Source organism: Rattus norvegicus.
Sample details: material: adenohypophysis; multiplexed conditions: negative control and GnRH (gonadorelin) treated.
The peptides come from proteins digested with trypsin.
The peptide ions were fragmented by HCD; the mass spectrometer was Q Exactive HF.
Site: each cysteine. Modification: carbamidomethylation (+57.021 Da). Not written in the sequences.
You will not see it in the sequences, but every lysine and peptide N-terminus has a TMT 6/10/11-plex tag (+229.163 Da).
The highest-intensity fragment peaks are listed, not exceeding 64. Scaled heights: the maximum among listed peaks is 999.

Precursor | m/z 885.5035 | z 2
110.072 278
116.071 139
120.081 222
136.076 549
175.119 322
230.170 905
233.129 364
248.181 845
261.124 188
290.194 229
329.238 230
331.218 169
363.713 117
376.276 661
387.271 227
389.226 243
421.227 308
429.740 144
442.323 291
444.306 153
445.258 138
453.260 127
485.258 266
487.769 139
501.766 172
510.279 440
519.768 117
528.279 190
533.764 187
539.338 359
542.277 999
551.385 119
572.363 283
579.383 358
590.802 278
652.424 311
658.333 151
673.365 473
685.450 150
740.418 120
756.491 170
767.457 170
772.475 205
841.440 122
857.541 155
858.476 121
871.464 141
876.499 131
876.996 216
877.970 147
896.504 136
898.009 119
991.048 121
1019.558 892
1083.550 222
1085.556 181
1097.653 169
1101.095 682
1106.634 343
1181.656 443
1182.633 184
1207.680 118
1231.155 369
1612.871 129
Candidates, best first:
1. TLQISPLDNGDLVR (0.99)
Explained intensity: 20%
Cleavages seen: 8 of 13
Interpreted peaks: 175.119 y1 | 387.271 y3 | 673.365 y6 | 1085.556 y10 | 331.218 b1 | 444.306 b2 | 572.363 b3 | 685.450 b4 | 772.475 b5 | 1097.653 b8 | 876.499 p-H2O++ | 876.996 p-NH3++ | 230.170 whole tag